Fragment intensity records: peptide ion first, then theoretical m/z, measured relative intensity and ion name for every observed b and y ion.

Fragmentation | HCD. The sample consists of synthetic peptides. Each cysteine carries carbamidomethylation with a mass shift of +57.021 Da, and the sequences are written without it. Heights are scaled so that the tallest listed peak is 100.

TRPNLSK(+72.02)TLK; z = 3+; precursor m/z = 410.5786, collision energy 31
147.113 : 59 "y1"
258.156 : 21 "b2"
260.197 : 13 "y2"
291.672 : 5 "b5^2+"
324.700 : 10 "y5^2+"
335.188 : 3 "b6^2+"
361.245 : 32 "y3"
381.242 : 2 "y6^2+"
469.252 : 90 "b4"
485.769 : 2 "b8^2+"
486.790 : 13 "y8^2+"
561.361 : 39 "y4"
582.336 : 32 "b5"
648.393 : 100 "y5"
761.477 : 4 "y6"
869.484 : 1 "b7"
875.520 : 2 "y7"
970.532 : 2 "b8"

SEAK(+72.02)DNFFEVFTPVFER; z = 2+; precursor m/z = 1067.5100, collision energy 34
175.119 : 49 "y1"
217.082 : 41 "b2"
288.119 : 16 "b3"
304.162 : 14 "y2"
451.230 : 22 "y3"
488.235 : 9 "b4"
550.298 : 5 "y4"
603.262 : 16 "b5"
647.351 : 100 "y5"
748.399 : 45 "y6"
864.373 : 11 "b7"
895.467 : 76 "y7"
994.536 : 57 "y8"
1123.578 : 59 "y9"
1270.647 : 87 "y10"
1417.715 : 31 "y11"
1531.758 : 31 "y12"
1646.785 : 28 "y13"

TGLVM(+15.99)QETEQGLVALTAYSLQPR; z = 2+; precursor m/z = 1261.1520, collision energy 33
175.119 : 83 "y1"
272.160 : 18 "b3"
272.172 : 37 "y2"
400.230 : 15 "y3"
600.346 : 46 "y5"
763.410 : 45 "y6"
775.365 : 17 "b7"
834.447 : 35 "y7"
935.495 : 62 "y8"
1048.579 : 43 "y9"
1119.616 : 100 "y10"
1218.684 : 75 "y11"
1331.768 : 17 "y12"
1388.790 : 77 "y13"
1516.848 : 32 "y14"
1645.891 : 29 "y15"
1746.938 : 42 "y16"